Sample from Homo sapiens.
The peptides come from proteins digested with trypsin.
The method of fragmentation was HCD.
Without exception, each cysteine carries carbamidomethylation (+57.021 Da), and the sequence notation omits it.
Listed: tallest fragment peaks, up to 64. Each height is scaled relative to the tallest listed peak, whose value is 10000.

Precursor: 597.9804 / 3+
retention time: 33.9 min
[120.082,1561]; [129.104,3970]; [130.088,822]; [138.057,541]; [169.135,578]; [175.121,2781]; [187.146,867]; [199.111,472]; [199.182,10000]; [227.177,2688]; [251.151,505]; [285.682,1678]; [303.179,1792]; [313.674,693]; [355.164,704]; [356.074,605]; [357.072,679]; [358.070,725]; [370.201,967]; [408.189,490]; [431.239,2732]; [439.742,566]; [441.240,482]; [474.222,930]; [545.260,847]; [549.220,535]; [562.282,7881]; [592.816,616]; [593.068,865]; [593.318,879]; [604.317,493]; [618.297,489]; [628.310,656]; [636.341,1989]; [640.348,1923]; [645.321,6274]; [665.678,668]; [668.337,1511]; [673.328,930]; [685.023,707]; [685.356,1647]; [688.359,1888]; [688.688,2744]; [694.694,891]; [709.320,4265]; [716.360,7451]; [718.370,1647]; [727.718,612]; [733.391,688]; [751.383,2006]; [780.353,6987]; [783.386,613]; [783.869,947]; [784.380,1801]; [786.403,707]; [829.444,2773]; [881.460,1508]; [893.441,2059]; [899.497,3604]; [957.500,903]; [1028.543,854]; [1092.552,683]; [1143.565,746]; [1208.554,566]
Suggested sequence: LLTEKDAQIAM[+15.9949]MQQR
Match confidence: 98%
Formula: C74H130N22O25S2; Calculated monoisotopic mass: 1790.9019 Da; Bonds covered: 10 of 14; Taxon: Homo sapiens; Neutral mass: 1790.919 Da
Annotation:
| m/z | ion |
|---|---|
| 199.182 | a_2 |
| 562.282 | y_4 |
| 716.360 | y_6-CH4SO |
| 780.353 | y_6 |
| 645.321 | y_5-CH4SO |
| 709.320 | y_5 |
| 899.497 | b_8 |
| 175.121 | y_1 |
| 829.444 | y_7-CH4SO |
| 431.239 | y_3 |
| 227.177 | b_2 |
| 893.441 | y_7 |
| 751.383 | y_13-CH4SO²⁺ |
| 636.341 | y_11-CH4SO²⁺ |
| 303.179 | y_2 |
| 668.337 | y_11²⁺ |
| 474.222 | internal TEKD |
| 957.500 | y_8-CH4SO |
| 1028.543 | y_9-CH4SO |
| 545.260 | y_4-NH3 |
| 1143.565 | y_10-CH4SO |
| 355.164 | y_5²⁺ |
| 1092.552 | y_9 |
| 783.386 | y_13²⁺ |
| 441.240 | b_8-H2O²⁺ |